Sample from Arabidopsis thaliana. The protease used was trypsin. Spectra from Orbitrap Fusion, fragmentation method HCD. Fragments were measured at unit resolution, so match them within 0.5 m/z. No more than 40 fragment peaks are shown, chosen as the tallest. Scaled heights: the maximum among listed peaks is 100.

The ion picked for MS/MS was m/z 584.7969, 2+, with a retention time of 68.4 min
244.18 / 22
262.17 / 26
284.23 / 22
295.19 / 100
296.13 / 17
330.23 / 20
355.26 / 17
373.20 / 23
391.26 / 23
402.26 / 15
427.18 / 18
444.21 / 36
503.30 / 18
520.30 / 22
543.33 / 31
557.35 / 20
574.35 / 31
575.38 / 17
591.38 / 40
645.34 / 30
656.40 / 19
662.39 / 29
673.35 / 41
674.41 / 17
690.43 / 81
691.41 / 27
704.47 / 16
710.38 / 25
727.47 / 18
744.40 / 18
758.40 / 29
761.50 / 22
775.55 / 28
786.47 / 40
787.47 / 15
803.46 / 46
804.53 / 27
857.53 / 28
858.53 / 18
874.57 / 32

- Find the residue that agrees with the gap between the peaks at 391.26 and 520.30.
  The peaks are 129.04 apart, matching glutamate (E) with residue mass 129.04.

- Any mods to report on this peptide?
  No, there is none to report.

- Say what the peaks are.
  - 295.19: y2
- 690.43: b6
- 803.46: b7
- 673.35: b6-NH3
- 786.47: b7-NH3
- 591.38: b5
- 874.57: b8
- 574.35: b5-NH3
- 662.39: a6
- 857.53: b8-NH3
- 691.41: b6 13C
- 804.53: b7 13C
- 262.17: b2
- 391.26: b3
- 373.20: b3-H2O
- 520.30: b4
- 244.18: b2-H2O
- 503.30: b4-NH3
- 858.53: b8-NH3 13C
- 674.41: b6-NH3 13C
- 787.47: b7-NH3 13C

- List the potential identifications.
  FNEEAVLALY
Confidence: 99%

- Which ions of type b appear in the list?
  b2, b3, b4, b5, b6, b7 and b8.

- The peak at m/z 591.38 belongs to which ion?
  Peak at m/z 591.38, assigned b5: the first 5 residues (FNEEA), charge 1+.

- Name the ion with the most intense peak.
  m/z 295.19 corresponds to y2, i.e. the last 2 residues (LY), charge 1+.